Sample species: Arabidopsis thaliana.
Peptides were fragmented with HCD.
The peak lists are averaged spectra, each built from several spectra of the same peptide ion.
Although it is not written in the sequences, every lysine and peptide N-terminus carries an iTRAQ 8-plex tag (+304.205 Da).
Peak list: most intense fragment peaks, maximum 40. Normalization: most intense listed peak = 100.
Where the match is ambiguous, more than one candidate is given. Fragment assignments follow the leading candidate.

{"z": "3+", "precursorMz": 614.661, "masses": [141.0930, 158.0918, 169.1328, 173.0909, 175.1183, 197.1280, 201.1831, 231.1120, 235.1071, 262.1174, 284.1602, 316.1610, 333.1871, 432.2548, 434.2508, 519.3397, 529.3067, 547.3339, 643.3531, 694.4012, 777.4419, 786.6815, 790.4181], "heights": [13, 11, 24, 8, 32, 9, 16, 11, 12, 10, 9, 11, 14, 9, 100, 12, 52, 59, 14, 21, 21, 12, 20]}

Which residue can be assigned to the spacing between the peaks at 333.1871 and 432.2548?
For a gap of 99.0677, the match is valine (V), with residue mass 99.0684.

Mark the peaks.
175.1183,y1 +R
333.1871,y3 +SA
432.2548,y4 +V
529.3067,y5 +P
643.3531,y6 +N
790.4181,y7 +F
434.2508,b1 +E
547.3339,b2 +L
694.4012,b3 +F
158.0918,y1-NH3
316.1610,y3-NH3
777.4419,b4-H2O
519.3397,a2
169.1328,PV-CO internal
173.0909,TA internal
197.1280,PV internal
262.1174,FN internal
284.1602,PVS internal

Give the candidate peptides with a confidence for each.
ELFTAADFNPVSAR [0.99]

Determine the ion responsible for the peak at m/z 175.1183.
The peak at m/z 175.1183 is assigned to y1, which represents the last residue (R), charge 1+.

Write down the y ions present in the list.
y1, y3, y4, y5, y6 and y7.

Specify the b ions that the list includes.
b1, b2 and b3.